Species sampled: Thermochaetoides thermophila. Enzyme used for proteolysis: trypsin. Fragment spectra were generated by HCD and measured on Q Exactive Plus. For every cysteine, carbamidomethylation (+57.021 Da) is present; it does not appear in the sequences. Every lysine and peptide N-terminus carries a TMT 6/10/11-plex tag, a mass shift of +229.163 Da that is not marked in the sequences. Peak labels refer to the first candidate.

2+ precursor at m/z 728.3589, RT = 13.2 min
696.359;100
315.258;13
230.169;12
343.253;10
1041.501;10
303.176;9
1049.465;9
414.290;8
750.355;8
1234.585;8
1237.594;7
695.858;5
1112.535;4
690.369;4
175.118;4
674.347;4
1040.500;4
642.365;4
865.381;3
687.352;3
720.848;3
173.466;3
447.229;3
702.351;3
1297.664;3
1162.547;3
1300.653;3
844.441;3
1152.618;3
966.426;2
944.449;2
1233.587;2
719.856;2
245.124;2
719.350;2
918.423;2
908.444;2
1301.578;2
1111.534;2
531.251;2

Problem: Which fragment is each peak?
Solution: 175.118 = y1 +R, 447.229 = y4 +GQS, 750.355 = y7 +AMT, 865.381 = y8 +D, 966.426 = y9 +T, 343.253 = b1 +I, 908.444 = b6, 245.124 = y2-NH3, 531.251 = y5-NH3, 1049.465 = y10-CH4SO, 642.365 = b4-CH4SO, 844.441 = b6-CH4SO, 315.258 = a1, 696.359 = parent-CH4SO²⁺, 719.350 = parent-H2O²⁺, 230.169 = intact tag, 719.856 = parent-H2O²⁺ M+1

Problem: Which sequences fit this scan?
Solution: IM[Oxidation]TDAMTGQSR
Est. probability: 99%

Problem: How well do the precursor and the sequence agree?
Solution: Calc. m/z 728.3603, error -1.9 ppm.

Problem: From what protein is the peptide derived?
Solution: RRM domain-containing protein (CTHT_0055850, G0SC42, Chaetomium thermophilum), residues 166 to 176.

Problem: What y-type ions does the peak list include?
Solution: y1, y4, y7, y8 and y9.